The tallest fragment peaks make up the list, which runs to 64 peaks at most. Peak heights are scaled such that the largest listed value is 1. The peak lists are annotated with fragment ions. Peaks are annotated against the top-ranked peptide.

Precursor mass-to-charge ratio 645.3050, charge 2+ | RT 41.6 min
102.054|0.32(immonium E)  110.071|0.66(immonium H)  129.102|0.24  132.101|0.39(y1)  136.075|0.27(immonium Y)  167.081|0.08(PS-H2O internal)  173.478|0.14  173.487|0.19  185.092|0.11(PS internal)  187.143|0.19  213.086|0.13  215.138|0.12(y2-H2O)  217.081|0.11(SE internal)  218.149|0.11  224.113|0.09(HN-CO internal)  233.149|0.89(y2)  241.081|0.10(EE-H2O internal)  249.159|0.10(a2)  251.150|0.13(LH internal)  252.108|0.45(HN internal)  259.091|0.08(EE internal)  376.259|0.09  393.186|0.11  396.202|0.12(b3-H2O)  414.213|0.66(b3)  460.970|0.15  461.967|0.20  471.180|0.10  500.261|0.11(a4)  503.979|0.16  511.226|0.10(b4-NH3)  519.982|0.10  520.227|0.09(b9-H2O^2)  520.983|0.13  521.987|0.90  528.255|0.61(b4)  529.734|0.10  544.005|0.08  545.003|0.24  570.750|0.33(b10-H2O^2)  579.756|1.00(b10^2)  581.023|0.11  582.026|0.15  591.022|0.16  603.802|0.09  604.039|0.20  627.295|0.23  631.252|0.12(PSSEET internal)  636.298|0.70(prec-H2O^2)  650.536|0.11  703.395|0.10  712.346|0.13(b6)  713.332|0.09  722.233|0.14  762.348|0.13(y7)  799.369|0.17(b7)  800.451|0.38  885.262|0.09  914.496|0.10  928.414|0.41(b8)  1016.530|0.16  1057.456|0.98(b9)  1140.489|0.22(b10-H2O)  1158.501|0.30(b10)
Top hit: YLHNPSSEETI - secure, 99%
Chemical formula: C56H84N14O21
Mass error: +1.5 ppm
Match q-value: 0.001
Protein match: Transmembrane protein 131 (TMEM131, Q92545)
Protein positions: 131-141

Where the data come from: Taxonomy: Homo sapiens. Recorded for this sample: run type: fraction series; strain: SK-N-MC expressing HLA-A*02:01; material: cells; health: Ewing sarcoma; treatment: interferon gamma; dose: 100 IU/mL; time: 24 h; extract: HLA class I peptides (bb7.2 immunoprecipitation); fraction: 4. Proteolytic digestion was not part of the sample preparation. Spectra were recorded on Orbitrap Fusion using HCD fragmentation.